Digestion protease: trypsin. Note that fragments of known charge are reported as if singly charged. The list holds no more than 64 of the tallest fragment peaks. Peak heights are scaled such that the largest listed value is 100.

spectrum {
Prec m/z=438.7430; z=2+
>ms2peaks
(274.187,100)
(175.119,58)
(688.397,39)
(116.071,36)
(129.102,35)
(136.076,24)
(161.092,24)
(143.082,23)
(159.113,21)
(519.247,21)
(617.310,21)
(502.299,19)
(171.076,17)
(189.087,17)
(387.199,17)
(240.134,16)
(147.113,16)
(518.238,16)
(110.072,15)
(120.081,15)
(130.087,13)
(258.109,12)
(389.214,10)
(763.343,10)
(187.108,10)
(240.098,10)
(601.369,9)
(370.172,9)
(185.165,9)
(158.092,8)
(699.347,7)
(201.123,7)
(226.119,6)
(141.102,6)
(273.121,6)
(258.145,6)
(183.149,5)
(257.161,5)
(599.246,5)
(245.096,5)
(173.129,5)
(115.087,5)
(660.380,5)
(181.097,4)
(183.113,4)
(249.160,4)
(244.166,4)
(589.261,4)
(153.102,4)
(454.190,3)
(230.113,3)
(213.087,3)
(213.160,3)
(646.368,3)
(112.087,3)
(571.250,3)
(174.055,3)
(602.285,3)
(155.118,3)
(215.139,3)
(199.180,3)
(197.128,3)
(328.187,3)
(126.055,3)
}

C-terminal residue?
R, arginine.

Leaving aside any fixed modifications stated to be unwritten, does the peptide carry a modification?
No modification to report.

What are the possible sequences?
1. STSVLDVR (confidence 0.99)

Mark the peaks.
ion	m/z
y2	274.187
y1	175.119
y6	688.397
a2	161.092
SV-28 internal	159.113
y4	502.299
b2-18	171.076
b2	189.087
b3-18	258.109
y3	389.214
SV internal	187.108
y5	601.369
VL-28 internal	185.165
y1-17	158.092
y2-17	257.161
VL internal	213.160
imm(R-17)	112.087
VLD internal	328.187

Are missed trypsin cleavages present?
None.

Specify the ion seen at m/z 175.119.
Ion y1 is the peak at m/z 175.119: the last residue (R), charge 1+.

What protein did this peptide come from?
acylaminoacyl-peptidase (SFRICE_008202, A0A2H1VYT8, Spodoptera frugiperda), residues 390 to 397; the same sequence is also encoded elsewhere (other genes: 2).

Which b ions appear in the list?
b2.